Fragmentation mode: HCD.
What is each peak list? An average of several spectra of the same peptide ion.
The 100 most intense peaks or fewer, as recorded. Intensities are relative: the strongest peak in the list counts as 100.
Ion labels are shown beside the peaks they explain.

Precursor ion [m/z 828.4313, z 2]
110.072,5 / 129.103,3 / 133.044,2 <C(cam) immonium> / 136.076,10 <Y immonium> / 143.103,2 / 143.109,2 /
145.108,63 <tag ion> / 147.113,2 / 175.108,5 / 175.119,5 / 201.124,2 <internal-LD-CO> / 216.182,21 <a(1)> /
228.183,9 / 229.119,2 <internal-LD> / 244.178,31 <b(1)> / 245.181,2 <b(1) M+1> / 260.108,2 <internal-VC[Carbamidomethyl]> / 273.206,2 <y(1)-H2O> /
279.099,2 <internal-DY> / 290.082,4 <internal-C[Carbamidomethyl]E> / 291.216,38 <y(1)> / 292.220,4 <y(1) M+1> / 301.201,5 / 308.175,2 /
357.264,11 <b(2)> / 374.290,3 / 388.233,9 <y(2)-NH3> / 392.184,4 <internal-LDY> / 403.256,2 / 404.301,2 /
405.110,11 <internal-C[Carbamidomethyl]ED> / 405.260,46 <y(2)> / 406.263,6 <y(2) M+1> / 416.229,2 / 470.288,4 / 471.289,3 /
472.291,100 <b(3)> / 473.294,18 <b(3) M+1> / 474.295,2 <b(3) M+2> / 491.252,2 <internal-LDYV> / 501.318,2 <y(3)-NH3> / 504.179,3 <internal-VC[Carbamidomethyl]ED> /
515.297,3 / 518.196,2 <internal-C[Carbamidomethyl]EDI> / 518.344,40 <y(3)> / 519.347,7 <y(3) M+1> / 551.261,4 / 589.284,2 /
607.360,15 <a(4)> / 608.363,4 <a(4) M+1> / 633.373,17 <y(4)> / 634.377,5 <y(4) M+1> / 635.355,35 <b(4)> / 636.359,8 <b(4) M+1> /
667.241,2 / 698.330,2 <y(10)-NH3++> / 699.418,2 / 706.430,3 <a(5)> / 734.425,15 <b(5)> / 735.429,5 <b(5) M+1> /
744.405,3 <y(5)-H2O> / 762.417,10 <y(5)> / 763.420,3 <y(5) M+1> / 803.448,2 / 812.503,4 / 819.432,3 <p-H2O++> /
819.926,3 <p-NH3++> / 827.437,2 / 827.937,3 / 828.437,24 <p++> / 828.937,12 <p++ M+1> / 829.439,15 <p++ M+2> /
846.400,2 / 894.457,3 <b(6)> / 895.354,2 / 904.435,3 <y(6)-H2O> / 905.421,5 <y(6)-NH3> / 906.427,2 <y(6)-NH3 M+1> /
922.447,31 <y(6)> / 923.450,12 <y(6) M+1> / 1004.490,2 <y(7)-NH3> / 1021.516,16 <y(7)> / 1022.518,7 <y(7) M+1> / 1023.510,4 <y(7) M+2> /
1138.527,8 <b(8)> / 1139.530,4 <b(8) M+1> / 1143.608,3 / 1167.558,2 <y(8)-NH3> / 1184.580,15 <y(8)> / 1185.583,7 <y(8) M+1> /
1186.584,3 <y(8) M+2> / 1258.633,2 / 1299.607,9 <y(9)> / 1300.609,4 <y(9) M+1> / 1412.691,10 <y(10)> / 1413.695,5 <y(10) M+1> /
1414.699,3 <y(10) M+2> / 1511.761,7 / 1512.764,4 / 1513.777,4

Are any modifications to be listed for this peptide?
Yes, the peptide is modified: an iTRAQ 4-plex tag on the N-terminus, carbamidomethylation on C6 and an iTRAQ 4-plex tag on K11.

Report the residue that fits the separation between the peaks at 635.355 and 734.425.
The observed gap, 99.070, agrees with the residue mass of valine (V), 99.068.

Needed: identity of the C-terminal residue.
Lysine, written K.

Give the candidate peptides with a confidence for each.
[iTRAQ4plex]-VLDYVC[Carbamidomethyl]EDINK[iTRAQ4plex]
ID confidence: 0.99